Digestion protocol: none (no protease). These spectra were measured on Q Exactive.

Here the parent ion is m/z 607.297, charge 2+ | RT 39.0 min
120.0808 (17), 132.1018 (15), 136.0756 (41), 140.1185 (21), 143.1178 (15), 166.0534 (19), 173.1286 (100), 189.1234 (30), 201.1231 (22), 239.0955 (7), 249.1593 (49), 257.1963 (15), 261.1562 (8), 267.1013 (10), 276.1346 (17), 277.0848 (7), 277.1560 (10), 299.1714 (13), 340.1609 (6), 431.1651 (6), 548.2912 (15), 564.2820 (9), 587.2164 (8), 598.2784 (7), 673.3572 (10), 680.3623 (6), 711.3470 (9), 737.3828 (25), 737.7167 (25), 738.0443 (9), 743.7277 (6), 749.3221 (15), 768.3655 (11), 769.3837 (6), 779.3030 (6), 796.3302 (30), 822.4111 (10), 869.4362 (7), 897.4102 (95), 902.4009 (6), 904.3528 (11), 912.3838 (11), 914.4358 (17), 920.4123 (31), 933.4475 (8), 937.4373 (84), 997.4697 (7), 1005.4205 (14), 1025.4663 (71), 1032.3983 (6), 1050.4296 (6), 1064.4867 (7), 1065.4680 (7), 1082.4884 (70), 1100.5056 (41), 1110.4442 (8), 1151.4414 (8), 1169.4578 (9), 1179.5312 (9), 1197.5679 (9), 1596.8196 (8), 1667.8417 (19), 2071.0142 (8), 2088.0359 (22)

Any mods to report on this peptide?
No.

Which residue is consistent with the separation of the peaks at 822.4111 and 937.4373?
Observed difference: 115.0262. Matching residue: aspartate (D). Residue mass: 115.0269.

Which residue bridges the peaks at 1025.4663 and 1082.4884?
The step is 57.0221; glycine (G) has residue mass 57.0215 and matches it.

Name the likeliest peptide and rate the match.
LYDRYGEQGL (99%)

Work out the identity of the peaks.
132.1018 y1, 189.1234 y2, 822.4111 y7, 937.4373 y8, 1100.5056 y9, 277.1560 b2, 711.3470 b5, 768.3655 b6, 897.4102 b7, 1025.4663 b8, 1082.4884 b9, 299.1714 y3-H2O, 920.4123 y8-NH3, 1064.4867 b9-H2O, 1065.4680 b9-NH3, 249.1593 a2, 997.4697 a8, 136.0756 imm(Y)

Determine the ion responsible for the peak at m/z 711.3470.
Peak m/z 711.3470 -> b5: the first 5 residues (LYDRY), charge 1+.

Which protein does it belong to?
DnaJ homolog subfamily A member 2 (DNAJA2, O60884), residues 65 to 74.